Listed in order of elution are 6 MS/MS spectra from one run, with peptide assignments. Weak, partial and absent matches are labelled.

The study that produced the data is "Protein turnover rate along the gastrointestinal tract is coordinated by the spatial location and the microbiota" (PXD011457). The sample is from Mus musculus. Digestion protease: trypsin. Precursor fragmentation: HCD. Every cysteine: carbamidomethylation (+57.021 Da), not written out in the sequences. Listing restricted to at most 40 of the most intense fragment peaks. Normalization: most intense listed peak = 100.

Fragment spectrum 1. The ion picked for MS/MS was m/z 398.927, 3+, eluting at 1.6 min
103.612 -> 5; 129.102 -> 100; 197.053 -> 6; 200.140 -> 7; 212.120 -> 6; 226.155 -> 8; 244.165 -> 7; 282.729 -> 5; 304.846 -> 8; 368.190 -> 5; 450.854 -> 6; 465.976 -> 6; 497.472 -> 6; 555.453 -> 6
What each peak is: no ion series assigned
Interpretation: unassigned

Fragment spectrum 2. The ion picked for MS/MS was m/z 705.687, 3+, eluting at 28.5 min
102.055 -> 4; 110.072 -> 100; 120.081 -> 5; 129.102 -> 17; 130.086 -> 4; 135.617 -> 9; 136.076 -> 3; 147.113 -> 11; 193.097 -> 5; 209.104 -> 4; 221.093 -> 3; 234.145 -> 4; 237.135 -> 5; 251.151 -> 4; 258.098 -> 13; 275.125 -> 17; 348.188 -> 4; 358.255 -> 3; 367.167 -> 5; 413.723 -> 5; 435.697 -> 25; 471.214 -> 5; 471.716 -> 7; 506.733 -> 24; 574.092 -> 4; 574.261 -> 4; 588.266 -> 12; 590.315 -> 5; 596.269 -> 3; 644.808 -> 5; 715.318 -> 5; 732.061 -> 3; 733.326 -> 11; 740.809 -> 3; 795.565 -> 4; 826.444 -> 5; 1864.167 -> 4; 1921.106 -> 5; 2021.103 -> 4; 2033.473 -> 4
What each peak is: immonium H 110.07, b7²⁺ 435.70, b9²⁺ 506.73, b2 275.13, y1-H2O 129.10, b10²⁺ 588.27, b6 733.33, y1 147.11, b8²⁺ iso1 471.72, b6²⁺ 367.17, b11²⁺ 644.81, y7 826.44, y5 590.32, internal-HV 237.14, b6-H2O 715.32, b8²⁺ 471.21, y7²⁺ 413.72, y2 234.15, internal-HA 209.10, internal-IH 251.15, immonium E 102.06, y3 348.19, y1-NH3 130.09, immonium Y 136.08
Interpretation: HHEESIHAAYIHVIENSK via the M+1 peak - 99%
Molecular formula: C93H140N28O29 | Monoisotopic mass: 2113.0341 Da | Taxon: Mus musculus | Stretches of unproven order: E3-I6, H12-V13, I14-E15

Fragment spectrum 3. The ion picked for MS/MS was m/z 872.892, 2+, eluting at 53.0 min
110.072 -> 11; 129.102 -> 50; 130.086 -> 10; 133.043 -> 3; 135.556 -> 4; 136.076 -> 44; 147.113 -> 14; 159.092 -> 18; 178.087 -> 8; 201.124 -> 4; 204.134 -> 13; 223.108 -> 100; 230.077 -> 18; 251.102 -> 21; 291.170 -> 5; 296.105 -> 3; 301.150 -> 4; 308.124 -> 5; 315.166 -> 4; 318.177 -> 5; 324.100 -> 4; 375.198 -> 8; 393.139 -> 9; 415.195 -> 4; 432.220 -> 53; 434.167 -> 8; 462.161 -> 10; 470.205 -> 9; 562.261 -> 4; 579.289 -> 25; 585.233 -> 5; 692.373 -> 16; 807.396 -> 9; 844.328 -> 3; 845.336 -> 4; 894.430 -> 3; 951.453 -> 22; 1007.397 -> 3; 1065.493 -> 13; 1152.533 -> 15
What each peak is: a2 223.11, y5 432.22, y1-H2O 129.10, immonium Y 136.08, y6 579.29, y10 951.45, b2 251.10, internal-GGD 230.08, y7 692.37, y12 1152.53, y1 147.11, y2 204.13, y11 1065.49, y1-NH3 130.09, b5-H2O 462.16, internal-YGGD 393.14, y8 807.40, y4 375.20, b3 308.12, y3 318.18, internal-LSN 315.17, y5-NH3 415.20, internal-LS 201.12, y6-NH3 562.26, y3-NH3 301.15, y9 894.43
Interpretation: SYGGDLSNGSDLFGGNGK - 99%
Molecular formula: C73H109N21O29 | Monoisotopic mass: 1743.7700 Da | Taxon: Mus musculus | Cleavage: one end was not made by the enzyme | Stretches of unproven order: S1-Y2, G4-L6

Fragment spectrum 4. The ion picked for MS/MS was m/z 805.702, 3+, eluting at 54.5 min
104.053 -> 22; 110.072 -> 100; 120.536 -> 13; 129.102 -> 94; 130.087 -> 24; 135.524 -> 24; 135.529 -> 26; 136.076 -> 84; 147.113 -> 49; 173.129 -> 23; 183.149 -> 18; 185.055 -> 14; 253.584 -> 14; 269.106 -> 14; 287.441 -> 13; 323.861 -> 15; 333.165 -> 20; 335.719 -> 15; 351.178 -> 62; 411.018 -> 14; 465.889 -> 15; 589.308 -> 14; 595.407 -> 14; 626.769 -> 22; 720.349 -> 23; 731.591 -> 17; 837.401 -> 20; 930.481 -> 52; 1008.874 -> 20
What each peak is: immonium H 110.07, y1-H2O 129.10, immonium Y 136.08, b3 351.18, y8 930.48, y1 147.11, y1-NH3 130.09, y6 720.35, immonium M 104.05, b3-H2O 333.17, b7 837.40, internal-MH 269.11, y5 589.31
Interpretation: NVHVNCLDEN[Deamidated]GMTPLMHAAYK - 85%
Molecular formula: C102H159N29O33S3 | Monoisotopic mass: 2414.0817 Da | Taxon: Mus musculus | Stretches of unproven order: N1-H3, V4-L7, D8-T13, P14-L15, H17-Y20

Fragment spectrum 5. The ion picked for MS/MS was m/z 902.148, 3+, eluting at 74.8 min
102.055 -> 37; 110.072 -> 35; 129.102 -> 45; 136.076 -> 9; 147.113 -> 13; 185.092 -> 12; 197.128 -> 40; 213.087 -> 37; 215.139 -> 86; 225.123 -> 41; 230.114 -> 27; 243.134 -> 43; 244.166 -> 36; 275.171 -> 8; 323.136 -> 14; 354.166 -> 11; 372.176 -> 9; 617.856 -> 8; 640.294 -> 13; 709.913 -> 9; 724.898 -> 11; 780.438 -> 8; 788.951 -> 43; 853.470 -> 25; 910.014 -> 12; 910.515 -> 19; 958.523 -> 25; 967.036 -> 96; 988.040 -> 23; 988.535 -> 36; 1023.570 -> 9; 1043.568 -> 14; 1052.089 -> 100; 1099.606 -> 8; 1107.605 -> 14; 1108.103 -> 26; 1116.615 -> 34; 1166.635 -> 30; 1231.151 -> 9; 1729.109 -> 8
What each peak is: y21²⁺ 1052.09, y19²⁺ 967.04, a2 215.14, y1-H2O 129.10, b2 243.13, y16²⁺ 788.95, b2-H2O 225.12, a1 102.06, y23²⁺ 1166.64, internal-TQ 230.11, y22-NH3²⁺ iso1 1108.10, y17²⁺ 853.47, y19-NH3²⁺ 958.52, y18²⁺ iso1 910.52, y21-NH3²⁺ 1043.57, y22-NH3²⁺ 1107.61, b6-H2O 640.29, y1 147.11, y18²⁺ 910.01, b3-H2O 354.17, y20²⁺ 1023.57, immonium Y 136.08, y24²⁺ 1231.15, y14²⁺ 709.91, b3 372.18, y3 275.17, y12²⁺ 617.86, y16-NH3²⁺ 780.44
Interpretation: ELETQGINLEGTIALTRYGGVGRGAK via the M+1 peak - 70%; else ELETQ[Deamidated]GINLEGTIALTRYGGVGRGAK - 20%
The 1 Da shift has two readings: isotope or deamidation.
Taxon: Mus musculus

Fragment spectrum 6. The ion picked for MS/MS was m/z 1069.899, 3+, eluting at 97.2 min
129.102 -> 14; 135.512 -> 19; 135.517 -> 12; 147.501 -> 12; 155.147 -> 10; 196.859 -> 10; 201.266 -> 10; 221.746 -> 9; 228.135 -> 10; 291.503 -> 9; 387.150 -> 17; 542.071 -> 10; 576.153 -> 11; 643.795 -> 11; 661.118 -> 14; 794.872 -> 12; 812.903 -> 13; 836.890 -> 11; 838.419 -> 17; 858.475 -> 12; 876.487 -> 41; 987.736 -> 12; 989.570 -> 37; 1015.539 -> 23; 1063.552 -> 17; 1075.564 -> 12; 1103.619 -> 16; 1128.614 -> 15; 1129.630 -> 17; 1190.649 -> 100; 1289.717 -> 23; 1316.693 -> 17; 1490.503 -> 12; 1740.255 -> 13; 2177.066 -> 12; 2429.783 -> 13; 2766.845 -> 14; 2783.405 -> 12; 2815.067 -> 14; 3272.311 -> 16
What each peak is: y12 1190.65, y9 876.49, y10 989.57, b10 1015.54, y13 1289.72, b13 1316.69, internal-QEE 387.15, precursor-NH3³⁺ 1063.55, y11 1103.62, b11 1128.61, y1-H2O 129.10, y9-H2O 858.48, internal-NL 228.14
Interpretation: KGTITIQDTGIGMTQEELVSNLGTIARSGSK via the M+2 peak - 90%
Molecular formula: C134H233N39O49S | Monoisotopic mass: 3204.6660 Da | Taxon: Mus musculus | Stretches of unproven order: K1-G10, G12-M13, T14-L18, G23-K31